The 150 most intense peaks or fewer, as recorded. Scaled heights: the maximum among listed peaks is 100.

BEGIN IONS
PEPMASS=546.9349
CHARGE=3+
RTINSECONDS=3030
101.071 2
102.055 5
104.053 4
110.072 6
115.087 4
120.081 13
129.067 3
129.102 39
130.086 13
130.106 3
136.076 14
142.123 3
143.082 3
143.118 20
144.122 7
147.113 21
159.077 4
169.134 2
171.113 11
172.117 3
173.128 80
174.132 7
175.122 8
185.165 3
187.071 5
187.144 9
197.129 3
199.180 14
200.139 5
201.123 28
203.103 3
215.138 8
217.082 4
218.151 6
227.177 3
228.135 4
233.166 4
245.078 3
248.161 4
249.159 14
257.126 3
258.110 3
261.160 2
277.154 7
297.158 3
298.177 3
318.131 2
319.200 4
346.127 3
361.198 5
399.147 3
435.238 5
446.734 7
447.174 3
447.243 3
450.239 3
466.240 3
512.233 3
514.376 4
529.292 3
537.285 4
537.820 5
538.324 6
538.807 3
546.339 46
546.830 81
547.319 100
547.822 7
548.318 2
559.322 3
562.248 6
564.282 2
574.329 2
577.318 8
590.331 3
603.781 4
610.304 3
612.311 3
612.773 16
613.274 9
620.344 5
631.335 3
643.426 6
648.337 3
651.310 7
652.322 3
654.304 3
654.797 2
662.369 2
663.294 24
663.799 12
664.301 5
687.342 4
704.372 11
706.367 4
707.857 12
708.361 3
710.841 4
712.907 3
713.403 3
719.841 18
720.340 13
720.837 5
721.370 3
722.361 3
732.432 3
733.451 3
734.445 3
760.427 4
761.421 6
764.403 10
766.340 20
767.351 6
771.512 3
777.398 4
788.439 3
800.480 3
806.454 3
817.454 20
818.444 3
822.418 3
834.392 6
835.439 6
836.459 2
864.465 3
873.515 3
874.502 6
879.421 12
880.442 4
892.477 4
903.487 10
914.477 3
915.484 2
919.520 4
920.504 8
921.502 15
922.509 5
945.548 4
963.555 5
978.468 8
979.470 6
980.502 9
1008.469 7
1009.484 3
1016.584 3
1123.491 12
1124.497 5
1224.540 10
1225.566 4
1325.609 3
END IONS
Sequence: SLLTTDEIDSEC(+57.02)KK (99%)
Precursor error: +0.6 ppm
Intensity explained: 33%
Backbone bonds with an ion: 11 of 13
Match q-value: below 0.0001
Residues whose order the peaks leave open: S1-L2, C12-K13
Ions assigned:
147.11 → y1
435.24 → y3
564.28 → y4
651.31 → y5
766.34 → y6
879.42 → y7
1008.47 → y8
1123.49 → y9
562.25 → y9^2
1224.54 → y10
612.77 → y10^2
663.29 → y11^2
719.84 → y12^2
201.12 → b2
631.34 → b6
129.10 → y1-18
130.09 → y1-17
173.13 → a2
318.13 → int(TTD)
346.13 → int(TDE)
447.17 → int(TTDE)
102.06 → Imm-E
130.11 → y1-18 13C
174.13 → a2 13C
613.27 → y10^2 13C
663.80 → y11^2 13C
664.30 → y11^2 13C2
720.34 → y12^2 13C
720.84 → y12^2 13C2
1124.50 → y9 13C

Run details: The protease here was trypsin. Spectra were recorded on Orbitrap Exploris 480 using HCD fragmentation.